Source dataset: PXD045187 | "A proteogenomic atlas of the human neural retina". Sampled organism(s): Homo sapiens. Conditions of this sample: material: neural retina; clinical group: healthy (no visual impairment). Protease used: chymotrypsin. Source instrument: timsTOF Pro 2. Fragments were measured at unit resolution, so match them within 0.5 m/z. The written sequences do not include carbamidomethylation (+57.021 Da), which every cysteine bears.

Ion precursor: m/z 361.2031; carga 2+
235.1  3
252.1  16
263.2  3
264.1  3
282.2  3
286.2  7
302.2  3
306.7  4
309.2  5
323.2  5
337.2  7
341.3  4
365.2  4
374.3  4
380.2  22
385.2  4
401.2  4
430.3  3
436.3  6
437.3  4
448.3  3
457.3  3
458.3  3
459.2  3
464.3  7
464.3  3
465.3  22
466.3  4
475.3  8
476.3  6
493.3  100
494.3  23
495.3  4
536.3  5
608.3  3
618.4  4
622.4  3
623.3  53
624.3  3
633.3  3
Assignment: IGHQGPI (long shot); else HVQAGPL (long shot); else GHGIAGPL (long shot)
More than one sequence is compatible with the scan.
Annotation, taking the likeliest candidate:
235.1  3 unknown
252.1  16 unknown
263.2  3 unknown
264.1  3 unknown
282.2  3 unknown
286.2  7 y3
302.2  3 unknown
306.7  4 unknown
309.2  5 unknown
323.2  5 unknown
337.2  7 unknown
341.3  4 unknown
365.2  4 unknown
374.3  4 unknown
380.2  22 unknown
385.2  4 unknown
401.2  4 unknown
430.3  3 unknown
436.3  6 b4
437.3  4 unknown
448.3  3 unknown
457.3  3 unknown
458.3  3 unknown
459.2  3 unknown
464.3  7 unknown
464.3  3 unknown
465.3  22 a5
466.3  4 unknown
475.3  8 b5-H2O
476.3  6 unknown
493.3  100 b5
494.3  23 b5 iso1
495.3  4 unknown
536.3  5 unknown
608.3  3 y6
618.4  4 unknown
622.4  3 unknown
623.3  53 unknown
624.3  3 unknown
633.3  3 unknown